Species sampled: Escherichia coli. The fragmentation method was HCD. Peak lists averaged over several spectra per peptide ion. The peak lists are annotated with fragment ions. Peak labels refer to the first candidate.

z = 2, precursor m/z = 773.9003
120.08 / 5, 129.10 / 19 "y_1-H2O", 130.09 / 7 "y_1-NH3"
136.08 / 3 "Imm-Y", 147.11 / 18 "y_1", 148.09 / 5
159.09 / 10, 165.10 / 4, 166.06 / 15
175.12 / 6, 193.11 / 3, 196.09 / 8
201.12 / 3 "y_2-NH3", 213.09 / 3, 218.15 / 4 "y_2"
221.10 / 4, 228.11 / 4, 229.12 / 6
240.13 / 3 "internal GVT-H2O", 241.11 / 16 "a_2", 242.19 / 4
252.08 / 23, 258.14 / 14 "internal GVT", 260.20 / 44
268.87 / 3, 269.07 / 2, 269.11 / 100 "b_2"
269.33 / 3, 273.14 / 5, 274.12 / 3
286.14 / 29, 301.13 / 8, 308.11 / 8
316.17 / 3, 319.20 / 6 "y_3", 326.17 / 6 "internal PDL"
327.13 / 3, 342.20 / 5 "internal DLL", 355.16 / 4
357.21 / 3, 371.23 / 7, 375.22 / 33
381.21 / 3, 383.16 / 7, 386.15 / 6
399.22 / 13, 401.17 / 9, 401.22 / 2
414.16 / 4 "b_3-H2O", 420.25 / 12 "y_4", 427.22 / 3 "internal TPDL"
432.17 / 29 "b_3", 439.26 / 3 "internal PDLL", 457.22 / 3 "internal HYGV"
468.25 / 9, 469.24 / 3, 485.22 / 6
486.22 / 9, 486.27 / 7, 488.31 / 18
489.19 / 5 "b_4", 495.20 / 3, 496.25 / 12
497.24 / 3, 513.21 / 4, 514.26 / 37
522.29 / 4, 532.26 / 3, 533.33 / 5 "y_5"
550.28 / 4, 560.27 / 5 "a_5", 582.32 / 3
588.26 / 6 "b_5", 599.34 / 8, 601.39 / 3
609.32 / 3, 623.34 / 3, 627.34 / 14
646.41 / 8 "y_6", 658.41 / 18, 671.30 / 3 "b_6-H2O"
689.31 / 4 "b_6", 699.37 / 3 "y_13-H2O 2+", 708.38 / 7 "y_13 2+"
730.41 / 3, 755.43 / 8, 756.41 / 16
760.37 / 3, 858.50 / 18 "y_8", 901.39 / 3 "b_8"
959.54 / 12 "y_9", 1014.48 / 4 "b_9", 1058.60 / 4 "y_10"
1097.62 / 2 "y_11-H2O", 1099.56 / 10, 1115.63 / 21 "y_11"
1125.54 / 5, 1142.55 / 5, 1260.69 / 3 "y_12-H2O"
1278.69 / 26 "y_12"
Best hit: MHYGVTPDLLTTAK (prob. 99%)
Mods: none | Chemical formula: C69H111N17O21S | Bond coverage: 12 of 13 | Protein match: Succinylornithine transaminase (astC, P77581) | Location: 239-252 | Protein's organism: Escherichia coli | Residues whose order the peaks leave open: P7-D8